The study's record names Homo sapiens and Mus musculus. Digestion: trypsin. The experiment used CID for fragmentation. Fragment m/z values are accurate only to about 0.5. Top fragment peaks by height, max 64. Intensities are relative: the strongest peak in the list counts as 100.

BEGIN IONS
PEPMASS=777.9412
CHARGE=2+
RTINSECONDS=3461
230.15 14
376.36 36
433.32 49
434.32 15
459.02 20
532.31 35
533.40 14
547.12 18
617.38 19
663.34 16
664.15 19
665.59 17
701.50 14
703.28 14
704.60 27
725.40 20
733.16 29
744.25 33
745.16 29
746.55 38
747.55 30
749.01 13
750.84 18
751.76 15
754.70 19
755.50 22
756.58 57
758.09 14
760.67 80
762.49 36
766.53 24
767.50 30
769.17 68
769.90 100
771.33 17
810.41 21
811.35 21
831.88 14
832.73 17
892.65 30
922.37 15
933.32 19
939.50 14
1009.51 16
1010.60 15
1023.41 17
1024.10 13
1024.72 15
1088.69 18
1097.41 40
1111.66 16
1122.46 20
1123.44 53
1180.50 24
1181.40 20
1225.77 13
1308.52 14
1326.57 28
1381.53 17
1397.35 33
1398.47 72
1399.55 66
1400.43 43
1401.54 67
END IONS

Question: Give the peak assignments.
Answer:
376.36 → y1
433.32 → y2
434.32 → y2 iso1
532.31 → y3
533.40 → y3 iso1
617.38 → b4
663.34 → y4
769.17 → p-H2O²⁺
769.90 → p-NH3²⁺
810.41 → y5
892.65 → b6
1009.51 → y7
1023.41 → b7
1122.46 → b8

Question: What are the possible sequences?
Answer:
#1 [TMT6plex]-TNTAQFMVGK[TMT6plex] | 99%

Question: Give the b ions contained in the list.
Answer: b4, b6, b7 and b8.

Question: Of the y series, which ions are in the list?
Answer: y1, y2, y3, y4, y5 and y7.

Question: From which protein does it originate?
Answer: Polyphosphoinositide phosphatase (FIG4, Q92562, Homo sapiens), residues 493 to 502 (other genes whose proteins hold it: 1).